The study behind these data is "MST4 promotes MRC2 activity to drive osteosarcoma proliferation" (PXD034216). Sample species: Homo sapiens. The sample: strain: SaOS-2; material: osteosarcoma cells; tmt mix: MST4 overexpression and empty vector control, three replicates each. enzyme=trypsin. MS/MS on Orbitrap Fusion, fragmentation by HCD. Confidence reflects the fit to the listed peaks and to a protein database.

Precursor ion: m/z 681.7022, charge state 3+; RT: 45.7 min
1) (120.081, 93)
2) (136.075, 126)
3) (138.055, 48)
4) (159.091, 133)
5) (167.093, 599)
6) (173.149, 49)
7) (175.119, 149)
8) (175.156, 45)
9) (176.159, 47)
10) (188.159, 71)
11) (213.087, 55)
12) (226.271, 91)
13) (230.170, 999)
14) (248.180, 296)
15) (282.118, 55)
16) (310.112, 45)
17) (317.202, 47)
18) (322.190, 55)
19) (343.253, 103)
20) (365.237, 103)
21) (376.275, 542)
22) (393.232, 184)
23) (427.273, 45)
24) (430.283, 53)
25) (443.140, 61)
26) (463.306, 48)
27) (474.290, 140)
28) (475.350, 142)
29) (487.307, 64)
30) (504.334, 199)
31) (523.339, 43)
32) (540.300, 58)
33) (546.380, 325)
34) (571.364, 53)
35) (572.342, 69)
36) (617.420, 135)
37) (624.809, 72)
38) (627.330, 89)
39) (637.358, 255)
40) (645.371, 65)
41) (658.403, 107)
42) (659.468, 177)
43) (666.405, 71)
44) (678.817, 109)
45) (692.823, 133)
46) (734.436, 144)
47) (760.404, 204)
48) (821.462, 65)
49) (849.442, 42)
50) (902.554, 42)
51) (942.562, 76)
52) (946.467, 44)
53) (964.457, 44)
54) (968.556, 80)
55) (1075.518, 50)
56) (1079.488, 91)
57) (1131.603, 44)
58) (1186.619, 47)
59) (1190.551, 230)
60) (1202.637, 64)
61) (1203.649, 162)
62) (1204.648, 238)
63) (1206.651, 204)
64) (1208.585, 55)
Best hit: (+229.16)-SLTNDWEDH(+57.02)LAVK(+229.16) - 90%
Modifications: a TMT 6/10/11-plex tag on the N-terminus, carbamidomethylation on H9 and a TMT 6/10/11-plex tag on K13; Elemental formula: C85[13C]8H145N21[15N]2O28; Calculated mass: 2042.0838 Da; Precursor error: +0.5 ppm; Share of listed intensity explained: 40%; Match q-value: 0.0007; Observed mass: 2042.085 Da
Peak labels: W immonium = 159.09 | tag ion = 230.17 | b1 = 317.20 | y1 = 376.28 | y5²⁺ = 427.27 | b2 = 430.28 | y2 = 475.35 | y7-H2O²⁺ = 540.30 | y3 = 546.38 | b4 = 645.37 | y4 = 659.47 | b9²⁺ = 692.82 | b5 = 760.40 | b6 = 946.47 | y6 = 968.56 | b7 = 1075.52 | b8 = 1190.55